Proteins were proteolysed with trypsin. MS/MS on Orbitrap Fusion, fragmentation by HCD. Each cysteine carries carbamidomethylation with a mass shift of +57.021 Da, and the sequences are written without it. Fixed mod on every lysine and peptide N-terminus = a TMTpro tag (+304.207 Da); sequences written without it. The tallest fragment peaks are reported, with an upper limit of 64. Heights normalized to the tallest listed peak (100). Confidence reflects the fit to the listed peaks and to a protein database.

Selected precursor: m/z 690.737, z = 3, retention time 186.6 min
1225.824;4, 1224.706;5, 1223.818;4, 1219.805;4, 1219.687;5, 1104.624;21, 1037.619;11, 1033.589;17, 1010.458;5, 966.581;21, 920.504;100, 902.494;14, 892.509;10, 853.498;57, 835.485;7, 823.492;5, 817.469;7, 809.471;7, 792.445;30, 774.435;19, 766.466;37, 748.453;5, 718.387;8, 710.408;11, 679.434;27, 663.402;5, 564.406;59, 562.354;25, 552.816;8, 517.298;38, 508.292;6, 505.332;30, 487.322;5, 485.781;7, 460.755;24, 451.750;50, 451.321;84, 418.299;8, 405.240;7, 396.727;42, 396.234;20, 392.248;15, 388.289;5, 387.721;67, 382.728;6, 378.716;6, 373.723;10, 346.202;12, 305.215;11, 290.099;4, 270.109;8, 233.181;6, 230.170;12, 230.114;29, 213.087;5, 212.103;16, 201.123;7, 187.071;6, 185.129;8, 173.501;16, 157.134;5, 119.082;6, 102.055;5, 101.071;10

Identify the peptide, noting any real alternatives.
SLGETQLALSSDLK (confidence 99%)

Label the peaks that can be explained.
* 451.32 = y1
* 564.41 = y2
* 679.43 = y3
* 766.47 = y4
* 853.50 = y5
* 966.58 = y6
* 1037.62 = y7
* 392.25 = b1
* 505.33 = b2
* 562.35 = b3
* 792.45 = b5
* 920.50 = b6
* 1033.59 = b7
* 1104.62 = b8
* 748.45 = y4-H2O
* 835.49 = y5-H2O
* 487.32 = b2-H2O
* 774.44 = b5-H2O
* 902.49 = b6-H2O
* 892.51 = a6
* 157.13 = int LA-CO
* 185.13 = int LA
* 187.07 = int GE
* 201.12 = int LS
* 212.10 = int TQ-H2O
* 230.11 = int TQ
* 290.10 = int SSD
* 101.07 = immonium Q
* 102.06 = immonium E
* 305.22 = cleaved tag

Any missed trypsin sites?
Missed sites: 0.

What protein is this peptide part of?
Cytoskeleton-associated protein 4 (Ckap4, Q8BMK4), residues 450 to 463.

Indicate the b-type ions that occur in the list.
b1, b2, b3, b5, b6, b7 and b8.

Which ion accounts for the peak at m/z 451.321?
m/z 451.321 is labelled y1, which refers to the last residue (K), charge 1+.